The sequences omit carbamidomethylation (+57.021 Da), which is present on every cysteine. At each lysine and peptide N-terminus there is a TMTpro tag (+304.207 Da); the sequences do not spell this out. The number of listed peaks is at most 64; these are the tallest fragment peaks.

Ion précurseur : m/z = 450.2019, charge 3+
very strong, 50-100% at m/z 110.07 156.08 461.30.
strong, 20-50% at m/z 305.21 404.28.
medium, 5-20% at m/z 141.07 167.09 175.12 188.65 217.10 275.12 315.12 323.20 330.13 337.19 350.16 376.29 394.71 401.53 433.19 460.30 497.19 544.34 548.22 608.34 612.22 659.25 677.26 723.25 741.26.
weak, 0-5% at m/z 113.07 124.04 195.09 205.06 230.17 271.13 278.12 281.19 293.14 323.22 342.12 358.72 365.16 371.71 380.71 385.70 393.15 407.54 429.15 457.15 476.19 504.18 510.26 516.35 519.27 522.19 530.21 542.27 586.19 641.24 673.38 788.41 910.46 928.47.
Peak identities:
156.08  y1 +H
293.14  y2 +H
350.16  y3 +G
497.19  y4 +M(ox)
612.22  y5 +D
741.26  y6 +E
404.28  b1 +V
461.30  b2 +G
608.34  b3 +M(ox)
275.12  y2-H2O
433.19  y4-CH4SO
548.22  y5-CH4SO
677.26  y6-CH4SO
723.25  y6-H2O
544.34  b3-CH4SO
673.38  b4-CH4SO
788.41  b5-CH4SO
376.29  a1
167.09  internal GH-CO
195.09  internal GH
205.06  internal GM(ox)
342.12  internal M(ox)GH
457.15  internal DM(ox)GH
110.07  immonium H
305.21  intact tag
Interpretation: VGM(ox)EDM(ox)GHH, high, 99%
Modified residues: oxidation on M3 and oxidation on M6 | Chemical formula: C48[13C]7H86N14[15N]2O19S2 | Monoisotopic mass: 1347.5872 Da | Precursor error: -2.5 ppm | Matched intensity: 71% | Cleavages seen: 8 of 8 | Species: Homo sapiens | Residues the ladder does not order: none

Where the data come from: The sample material stems from Homo sapiens. Enzyme: trypsin. Spectra were recorded on Orbitrap Exploris 480 using HCD fragmentation.